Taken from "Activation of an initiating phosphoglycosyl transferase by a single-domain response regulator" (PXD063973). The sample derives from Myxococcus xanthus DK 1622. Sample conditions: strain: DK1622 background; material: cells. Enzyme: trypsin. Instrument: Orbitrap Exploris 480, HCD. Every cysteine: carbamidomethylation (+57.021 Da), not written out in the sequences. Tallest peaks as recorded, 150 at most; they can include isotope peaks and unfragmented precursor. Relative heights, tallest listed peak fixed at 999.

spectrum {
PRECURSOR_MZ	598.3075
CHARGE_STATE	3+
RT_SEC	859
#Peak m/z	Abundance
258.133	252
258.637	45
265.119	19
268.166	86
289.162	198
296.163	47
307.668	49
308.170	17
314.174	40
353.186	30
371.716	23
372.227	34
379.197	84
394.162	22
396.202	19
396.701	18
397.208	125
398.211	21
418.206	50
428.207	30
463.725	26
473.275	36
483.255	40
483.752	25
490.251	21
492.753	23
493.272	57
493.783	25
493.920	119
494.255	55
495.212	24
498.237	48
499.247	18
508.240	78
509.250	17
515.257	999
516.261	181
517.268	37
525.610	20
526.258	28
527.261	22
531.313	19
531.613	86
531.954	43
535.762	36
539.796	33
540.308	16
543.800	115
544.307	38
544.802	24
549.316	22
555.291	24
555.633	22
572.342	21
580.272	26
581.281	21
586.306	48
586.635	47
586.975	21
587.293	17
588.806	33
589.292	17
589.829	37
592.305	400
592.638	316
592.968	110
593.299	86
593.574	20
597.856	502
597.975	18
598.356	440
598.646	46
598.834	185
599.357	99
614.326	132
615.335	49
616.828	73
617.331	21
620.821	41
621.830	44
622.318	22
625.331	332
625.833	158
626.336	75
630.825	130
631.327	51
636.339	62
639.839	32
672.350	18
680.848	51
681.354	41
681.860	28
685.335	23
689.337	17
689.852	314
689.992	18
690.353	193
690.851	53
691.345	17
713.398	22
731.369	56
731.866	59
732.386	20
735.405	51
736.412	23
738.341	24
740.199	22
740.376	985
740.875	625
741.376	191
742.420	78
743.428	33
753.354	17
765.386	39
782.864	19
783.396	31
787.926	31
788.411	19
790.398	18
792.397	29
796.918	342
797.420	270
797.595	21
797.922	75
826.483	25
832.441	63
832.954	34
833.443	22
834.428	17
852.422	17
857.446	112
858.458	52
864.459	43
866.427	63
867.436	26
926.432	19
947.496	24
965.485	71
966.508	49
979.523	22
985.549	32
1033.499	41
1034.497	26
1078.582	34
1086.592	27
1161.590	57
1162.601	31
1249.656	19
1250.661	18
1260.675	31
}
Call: EAITEYTKDKVPENR (firm, 99%)
Elemental formula: C77H125N21O28
Monoisotopic mass: 1791.9003 Da
Precursor error: +0.2 ppm
Bonds covered: 13 of 14
From protein: Protein translocase subunit SecD (secD, Q1D3B6)
Organism: Myxococcus xanthus
Matched peaks: 258.133 [y4 2+], 258.637 [y4 2+ 13C], 265.119 [internal-YT], 289.162 [y2], 296.163 [b3-H2O], 307.668 [y5 2+], 308.170 [y5 2+ 13C], 314.174 [b3], 371.716 [y6 2+], 372.227 [internal-KDK], 394.162 [internal-TEY], 397.208 [b4-H2O], 398.211 [b4-H2O 13C], 418.206 [y3], 473.275 [internal-TKDK], 493.272 [y8 2+], 493.920 [y12 3+], 494.255 [y12 3+ 13C], 495.212 [internal-TEYT], 498.237 [y4-NH3], 508.240 [internal-YTKD], 515.257 [y4], 516.261 [y4 13C], 517.268 [y4 13C2], 526.258 [b9 2+], 531.613 [y13 3+], 543.800 [y9 2+], 555.291 [y14 3+], 592.305 [parent-H2O 3+], 592.638 [parent-H2O 3+ 13C], 592.968 [parent-H2O 3+ 13C2], 593.299 [parent-H2O 3+ 13C3], 614.326 [y5], 625.331 [y10 2+], 625.833 [y10 2+ 13C], 626.336 [y10 2+ 13C2], 630.825 [b11-H2O 2+], 631.327 [b11-H2O 2+ 13C], 639.839 [b11 2+], 680.848 [y11-H2O 2+], 681.354 [y11-H2O 2+ 13C], 681.860 [y11-H2O 2+ 13C2], 689.852 [y11 2+], 690.353 [y11 2+ 13C], 690.851 [y11 2+ 13C2], 731.369 [y12-H2O 2+], 731.866 [y12-NH3 2+], 740.376 [y12 2+], 740.875 [y12 2+ 13C], 741.376 [y12 2+ 13C2], 742.420 [y6], 743.428 [y6 13C], 788.411 [y13-NH3 2+], 796.918 [y13 2+], 797.420 [y13 2+ 13C], 797.922 [y13 2+ 13C2], 832.441 [y14 2+], 857.446 [y7], 985.549 [y8], 1086.592 [y9], 1161.590 [b10-H2O], 1162.601 [b10-H2O 13C], 1249.656 [y10], 1250.661 [y10 13C]